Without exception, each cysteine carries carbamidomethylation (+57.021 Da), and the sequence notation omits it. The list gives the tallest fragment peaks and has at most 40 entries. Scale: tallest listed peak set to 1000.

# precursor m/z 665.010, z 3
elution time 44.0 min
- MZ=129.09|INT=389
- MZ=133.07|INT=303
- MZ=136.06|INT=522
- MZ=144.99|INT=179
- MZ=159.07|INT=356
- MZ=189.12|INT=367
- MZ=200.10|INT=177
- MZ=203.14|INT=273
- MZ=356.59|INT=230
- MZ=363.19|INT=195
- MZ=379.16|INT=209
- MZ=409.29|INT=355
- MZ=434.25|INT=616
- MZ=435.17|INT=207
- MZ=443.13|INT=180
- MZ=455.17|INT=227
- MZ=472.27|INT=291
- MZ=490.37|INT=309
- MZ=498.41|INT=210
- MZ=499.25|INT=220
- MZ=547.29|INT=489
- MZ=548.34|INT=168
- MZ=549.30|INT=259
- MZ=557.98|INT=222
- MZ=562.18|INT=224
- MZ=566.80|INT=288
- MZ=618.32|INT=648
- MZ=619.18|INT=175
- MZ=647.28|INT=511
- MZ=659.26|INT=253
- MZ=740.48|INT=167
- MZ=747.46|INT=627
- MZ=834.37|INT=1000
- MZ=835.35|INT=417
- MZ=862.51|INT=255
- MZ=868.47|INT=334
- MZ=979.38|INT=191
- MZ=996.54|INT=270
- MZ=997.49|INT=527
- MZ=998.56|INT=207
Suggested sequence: K(fo)LNREAQQYSEALASTR (confidence 25%)
Neutral mass: 1992.008 Da
Labelled peaks:
| m/z | ion |
|---|---|
| 129.09 | a1 |
| 136.06 | imm Y |
| 363.19 | y3 |
| 434.25 | y4 |
| 435.17 | y4 M+1 |
| 499.25 | y9^2 or b8^2 |
| 547.29 | y5 |
| 548.34 | y5 M+1 |
| 618.32 | y6 |
| 619.18 | y6 M+1 |
| 659.26 | precursor-18^3 |
| 740.48 | b6 |
| 747.46 | y7 |
| 834.37 | y8 |
| 835.35 | y8 M+1 |
| 862.51 | y15^2 |
| 868.47 | b7 |
| 996.54 | b8 |
| 997.49 | y9 |
| 998.56 | y9 M+1 |

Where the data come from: The sample material stems from Sus scrofa domesticus. The sample: strain: Duroc; material: seminal plasma extracellular vesicles; method: nano-LC C18, Orbitrap Fusion Lumos, positive mode, data-dependent acquisition. The proteins were cleaved with trypsin. Peptide fragmentation: HCD. Low-resolution MS/MS; allow 0.5 m/z on fragment masses.